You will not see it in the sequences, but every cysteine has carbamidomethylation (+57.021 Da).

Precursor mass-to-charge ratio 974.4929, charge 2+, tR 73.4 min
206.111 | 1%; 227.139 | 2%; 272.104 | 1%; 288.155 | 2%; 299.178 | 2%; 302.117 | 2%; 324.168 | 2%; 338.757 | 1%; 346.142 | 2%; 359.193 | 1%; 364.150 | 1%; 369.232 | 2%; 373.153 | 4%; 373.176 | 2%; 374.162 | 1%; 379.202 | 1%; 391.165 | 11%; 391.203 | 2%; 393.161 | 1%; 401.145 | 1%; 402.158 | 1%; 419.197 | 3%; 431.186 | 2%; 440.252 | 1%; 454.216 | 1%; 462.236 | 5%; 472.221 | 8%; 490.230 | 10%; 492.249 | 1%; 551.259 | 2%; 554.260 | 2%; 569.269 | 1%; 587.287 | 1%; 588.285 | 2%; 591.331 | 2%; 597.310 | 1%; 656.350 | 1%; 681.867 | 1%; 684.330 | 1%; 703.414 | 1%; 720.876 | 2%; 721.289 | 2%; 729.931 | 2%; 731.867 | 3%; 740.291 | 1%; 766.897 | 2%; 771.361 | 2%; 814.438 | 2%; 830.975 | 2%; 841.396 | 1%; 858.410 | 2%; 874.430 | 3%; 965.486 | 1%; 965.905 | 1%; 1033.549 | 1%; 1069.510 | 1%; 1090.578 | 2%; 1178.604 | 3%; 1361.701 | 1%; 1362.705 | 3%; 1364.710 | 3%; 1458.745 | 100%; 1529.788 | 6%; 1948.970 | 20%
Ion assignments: 703.414 y(6), 1033.549 y(9) +GIC, 1090.578 y(10) +G, 1361.701 y(13) +PSS, 1458.745 y(14) +P, 1529.788 y(15) +A, 874.430 y(17)++ +SM, 288.155 b(3) +VTS, 419.197 b(4) +M, 490.230 b(5) +A, 587.287 b(6) +P, 684.330 b(7) +P, 771.361 b(8) +S, 858.410 b(9) +S, 720.876 y(14)-H2O++, 472.221 b(5)-H2O, 569.269 b(6)-H2O, 391.203 a(4), 462.236 a(5), 965.486 parent-H2O++, 391.165 internal-TSMA
Candidate peptides:
1. VTSMAPPSSGGICLAQIMK, 99%
PTMs: only the fixed ones
Chemical formula: C82H142N22O26S3
Theoretical neutral mass: 1946.9628 Da
Precursor mass error: +4.3 ppm
Matched intensity: 65%
Bond coverage: 10 of 18
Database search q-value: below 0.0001
Taxon: Flavobacterium johnsoniae
Measured neutral mass: 1946.971 Da

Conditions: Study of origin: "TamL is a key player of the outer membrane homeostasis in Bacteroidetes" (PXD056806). Organism(s): Flavobacterium johnsoniae. Experimental condition: medium: CYE medium. Digestion was done with trypsin. The experiment used timsTOF Pro as its mass spectrometer.